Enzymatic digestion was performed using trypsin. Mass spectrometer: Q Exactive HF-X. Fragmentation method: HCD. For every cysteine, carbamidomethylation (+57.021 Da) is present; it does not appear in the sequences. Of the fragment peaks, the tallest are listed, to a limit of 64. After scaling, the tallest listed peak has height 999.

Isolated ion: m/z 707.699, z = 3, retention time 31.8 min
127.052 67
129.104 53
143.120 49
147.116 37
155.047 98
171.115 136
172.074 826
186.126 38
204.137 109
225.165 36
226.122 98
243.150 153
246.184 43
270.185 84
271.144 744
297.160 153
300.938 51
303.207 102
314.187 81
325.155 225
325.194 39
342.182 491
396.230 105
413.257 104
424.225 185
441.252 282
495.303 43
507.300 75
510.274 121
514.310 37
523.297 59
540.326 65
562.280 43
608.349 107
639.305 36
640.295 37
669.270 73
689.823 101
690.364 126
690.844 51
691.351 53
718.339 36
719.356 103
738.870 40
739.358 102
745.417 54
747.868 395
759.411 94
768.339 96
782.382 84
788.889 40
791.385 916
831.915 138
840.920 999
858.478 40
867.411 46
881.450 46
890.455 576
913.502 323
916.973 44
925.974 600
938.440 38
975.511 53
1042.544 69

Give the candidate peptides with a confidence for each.
GNVAVVSGGGSGHEPAHTGFVGK
Estimated probability: 99%

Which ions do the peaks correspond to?
840.920 (y18^2+) | 791.385 (y17^2+) | 172.074 (b2) | 271.144 (b3) | 925.974 (y20^2+) | 890.455 (y19^2+) | 342.182 (b4) | 747.868 (y16^2+) | 913.502 (y9) | 441.252 (b5) | 325.155 (b4-17) | 424.225 (b5-17) | 243.150 (a3) | 831.915 (y18-18^2+) | 171.115 (internal VA) | 204.137 (y2) | 608.349 (y6) | 413.257 (a5) | 719.356 (y15^2+) | 739.358 (y16-17^2+) | 303.207 (y3) | 155.047 (b2-17) | 782.382 (y17-18^2+) | 270.185 (internal VAV) | 314.187 (a4) | 507.300 (y5) | 1042.544 (y10) | 540.326 (b6) | 523.297 (b6-17) | 975.511 (y21^2+) | 691.351 (y14^2+ M+1) | 129.104 (y1-18) | 690.844 (y14^2+) | 143.120 (internal VA-28) | 881.450 (y19-18^2+) | 916.973 (y20-18^2+) | 738.870 (y16-18^2+) | 186.126 (y2-18) | 147.116 (y1)

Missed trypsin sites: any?
No missed sites.

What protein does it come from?
DhaKLM operon coactivator DhaQ (CKN69_02435, A0A7Z8CZH8, Carnobacterium divergens), residues 44 to 66.

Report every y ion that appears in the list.
y1, y2, y3, y5, y6, y9, y10, y14, y15, y16, y17, y18, y19, y20 and y21.

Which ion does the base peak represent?
The m/z 840.920 peak is y18^2+, meaning the last 18 residues (VSGGGSGHEPAHTGFVGK), charge 2+.